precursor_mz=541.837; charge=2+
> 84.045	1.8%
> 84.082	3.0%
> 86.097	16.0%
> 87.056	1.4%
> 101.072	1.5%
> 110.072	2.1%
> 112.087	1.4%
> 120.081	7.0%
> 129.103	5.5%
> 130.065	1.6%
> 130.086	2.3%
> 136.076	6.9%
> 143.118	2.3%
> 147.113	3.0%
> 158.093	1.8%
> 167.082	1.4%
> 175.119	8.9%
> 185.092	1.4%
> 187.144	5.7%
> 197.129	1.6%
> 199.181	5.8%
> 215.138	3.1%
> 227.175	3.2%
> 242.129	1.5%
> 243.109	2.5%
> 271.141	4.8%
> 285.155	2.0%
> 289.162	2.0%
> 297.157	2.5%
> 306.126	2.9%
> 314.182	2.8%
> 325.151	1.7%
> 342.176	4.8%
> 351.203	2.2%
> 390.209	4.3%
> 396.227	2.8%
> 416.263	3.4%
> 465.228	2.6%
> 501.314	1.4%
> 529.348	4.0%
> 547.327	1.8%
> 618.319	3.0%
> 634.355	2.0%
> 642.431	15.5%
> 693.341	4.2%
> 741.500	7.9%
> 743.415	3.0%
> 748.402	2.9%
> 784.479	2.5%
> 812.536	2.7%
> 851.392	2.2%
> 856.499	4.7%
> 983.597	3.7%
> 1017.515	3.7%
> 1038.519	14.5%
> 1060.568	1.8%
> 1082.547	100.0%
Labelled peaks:
* 175.119 = y1 +R
* 416.263 = y3 +IQ
* 529.348 = y4 +I
* 642.431 = y5 +L
* 741.500 = y6 +V
* 812.536 = y7 +A
* 983.597 = y9 +GN
* 271.141 = b3 +VGN
* 342.176 = b4 +A
* 158.093 = y1-NH3
* 325.151 = b4-NH3
* 129.103 = a2
* 314.182 = a4
* 243.109 = internal-GNA
* 285.155 = internal-NAV
* 84.045 = Q-NH3 immonium
* 86.097 = L/I immonium
* 87.056 = N immonium
* 101.072 = Q immonium
* 112.087 = R-NH3 immonium
Peptide candidates:
1) VGNAVLIIQR (99%)
Mods: none | Monoisotopic mass: 1081.6608 Da | Matched intensity: 30% | Bonds covered: 7 of 9

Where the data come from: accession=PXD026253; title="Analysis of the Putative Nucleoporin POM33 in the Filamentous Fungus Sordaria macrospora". Sample organism: Sordaria macrospora. Mycelium grown 3 d in liquid BMM; anti-TagRFP-T immunoprecipitation on Protein G Dynabeads; SDS-PAGE, lanes cut into 4 pieces, tryptic in-gel digestion, C18 StageTips; nanoLC C18 94 min gradient, Q Exactive HF, top10 HCD DDA; MaxQuant LFQ. Conditions of this sample: material: mycelium; medium: biomalt maize medium (BMM), liquid; time: 3 days growth; extract: anti-TagRFP-T pulldown, in-gel tryptic digest. Proteins were proteolysed with trypsin. Spectrometer: Q Exactive HF. Where isotope peaks gave a fragment's charge, it was converted to its singly charged m/z.